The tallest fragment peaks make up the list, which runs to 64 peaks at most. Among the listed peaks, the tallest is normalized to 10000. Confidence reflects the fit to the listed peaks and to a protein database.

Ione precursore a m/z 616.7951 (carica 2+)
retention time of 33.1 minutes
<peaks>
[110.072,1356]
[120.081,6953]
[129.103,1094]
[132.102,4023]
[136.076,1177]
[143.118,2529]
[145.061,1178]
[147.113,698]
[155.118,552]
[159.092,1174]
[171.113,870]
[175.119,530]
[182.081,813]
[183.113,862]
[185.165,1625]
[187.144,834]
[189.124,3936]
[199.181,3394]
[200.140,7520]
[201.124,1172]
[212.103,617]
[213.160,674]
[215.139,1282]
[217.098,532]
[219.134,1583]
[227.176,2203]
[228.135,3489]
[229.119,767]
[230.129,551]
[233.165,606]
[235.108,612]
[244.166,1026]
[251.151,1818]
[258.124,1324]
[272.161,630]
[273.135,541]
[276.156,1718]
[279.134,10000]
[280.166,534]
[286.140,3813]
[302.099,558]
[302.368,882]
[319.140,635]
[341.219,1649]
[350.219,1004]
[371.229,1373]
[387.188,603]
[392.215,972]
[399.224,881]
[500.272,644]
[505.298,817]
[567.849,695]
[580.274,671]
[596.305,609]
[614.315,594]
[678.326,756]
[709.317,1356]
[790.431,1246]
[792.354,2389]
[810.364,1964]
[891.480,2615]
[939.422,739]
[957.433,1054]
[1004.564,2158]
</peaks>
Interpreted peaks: y1 +L 132.10, y2 +G 189.12, y3 +S 276.16, b2 +LH 251.15, b3 +V 350.22, b5 +DD 580.27, b6 +E 709.32, b7 +T 810.36, b8 +F 957.43, y2-H2O 171.11, b7-H2O 792.35, b8-H2O 939.42, Imm-H 110.07, Imm-F 120.08
Leading candidate: LHVDDETFSGL
Reliability: 0.99
PTMs: none
Calculated mass: 1231.5721 Da
Share of listed intensity explained: 29%
Measured neutral mass: 1231.576 Da

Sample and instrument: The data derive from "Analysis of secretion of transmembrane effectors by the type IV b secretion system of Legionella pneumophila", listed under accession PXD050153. This one is from Legionella pneumophila. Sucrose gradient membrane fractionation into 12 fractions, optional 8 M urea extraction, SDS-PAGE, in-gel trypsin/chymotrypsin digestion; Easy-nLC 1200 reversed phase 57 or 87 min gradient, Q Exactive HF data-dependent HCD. The peptides come from proteins digested with trypsin. Fragmentation used: HCD.